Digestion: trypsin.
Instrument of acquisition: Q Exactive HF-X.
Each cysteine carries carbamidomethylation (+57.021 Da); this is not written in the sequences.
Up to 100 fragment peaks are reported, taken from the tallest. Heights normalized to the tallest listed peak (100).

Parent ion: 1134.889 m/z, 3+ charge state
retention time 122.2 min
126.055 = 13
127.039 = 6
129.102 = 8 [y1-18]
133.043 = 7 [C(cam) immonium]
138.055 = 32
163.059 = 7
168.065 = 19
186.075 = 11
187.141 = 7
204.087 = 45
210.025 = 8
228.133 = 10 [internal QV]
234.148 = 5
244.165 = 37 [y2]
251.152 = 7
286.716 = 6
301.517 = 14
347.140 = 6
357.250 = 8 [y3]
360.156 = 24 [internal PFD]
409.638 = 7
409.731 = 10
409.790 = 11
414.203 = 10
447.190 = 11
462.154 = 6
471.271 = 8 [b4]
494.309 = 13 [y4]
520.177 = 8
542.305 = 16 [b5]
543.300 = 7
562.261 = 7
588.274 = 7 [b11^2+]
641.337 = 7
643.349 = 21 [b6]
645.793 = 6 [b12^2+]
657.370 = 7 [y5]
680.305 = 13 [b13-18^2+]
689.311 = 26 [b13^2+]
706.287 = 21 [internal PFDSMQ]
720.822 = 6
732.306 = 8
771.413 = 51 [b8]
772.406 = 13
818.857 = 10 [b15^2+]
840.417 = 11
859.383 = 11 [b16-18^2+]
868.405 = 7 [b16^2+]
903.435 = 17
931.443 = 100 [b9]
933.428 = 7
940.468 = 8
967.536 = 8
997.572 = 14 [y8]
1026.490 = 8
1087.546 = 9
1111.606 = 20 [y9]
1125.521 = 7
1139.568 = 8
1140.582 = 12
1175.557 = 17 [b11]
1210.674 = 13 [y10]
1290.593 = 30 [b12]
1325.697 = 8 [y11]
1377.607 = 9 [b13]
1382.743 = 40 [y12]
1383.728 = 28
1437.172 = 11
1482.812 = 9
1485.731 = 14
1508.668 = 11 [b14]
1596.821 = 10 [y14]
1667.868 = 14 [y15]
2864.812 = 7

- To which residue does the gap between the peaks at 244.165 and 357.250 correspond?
  A residue mass of 113.084, that of leucine or isoleucine (L/I), matches the observed gap of 113.085.

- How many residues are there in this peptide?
  Length: 31 residues.

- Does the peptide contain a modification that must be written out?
  Modifications to report: none.

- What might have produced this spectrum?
  RVNTATGACPFDSMQVADVGDVNLNLYHLPK - very high, 99%

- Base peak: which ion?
  The peak at m/z 931.443 is assigned to b9, which represents the first 9 residues (RVNTATGAC), charge 1+.

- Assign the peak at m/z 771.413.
  That's b8 at m/z 771.413, in other words the first 8 residues (RVNTATGA), charge 1+.

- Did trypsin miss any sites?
  1, located after R1.

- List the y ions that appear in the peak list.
  y2, y3, y4, y5, y8, y9, y10, y11, y12, y14 and y15.